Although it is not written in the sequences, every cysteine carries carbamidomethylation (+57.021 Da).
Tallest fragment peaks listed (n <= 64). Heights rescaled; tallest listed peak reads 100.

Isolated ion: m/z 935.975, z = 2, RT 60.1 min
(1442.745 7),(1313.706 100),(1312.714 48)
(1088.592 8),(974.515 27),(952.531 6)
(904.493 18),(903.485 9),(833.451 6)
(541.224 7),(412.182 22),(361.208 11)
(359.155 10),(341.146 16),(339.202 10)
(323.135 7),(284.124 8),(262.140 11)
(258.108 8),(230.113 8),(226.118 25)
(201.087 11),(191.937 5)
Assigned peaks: 262.140 = y2 | 361.208 = y3 | 903.485 = y8 | 974.515 = y9 | 1312.714 = y12 | 201.087 = b2 | 359.155 = b4 | 284.124 = b3-H2O | 341.146 = b4-H2O | 412.182 = b5-H2O | 541.224 = b6-H2O | 226.118 = internal PQ | 230.113 = internal QT | 258.108 = internal GAE | 339.202 = internal PQI
First choice: EATGAEPQIAAQTEIVDK
Est. probability: 90%
Alternative assignments: n/a
Share of listed intensity explained: 60%
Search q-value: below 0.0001
Precursor neutral mass: 1869.935 Da
Order not fixed by the main ion series: E1-A2, T3-G4, A5-E6, P7-I9, A11-I15, D17-K18

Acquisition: The sample was taken from Microbacterium sp. Sample details: strain: Viu2A. The digestion used trypsin. The measurements were made on Q Exactive HF.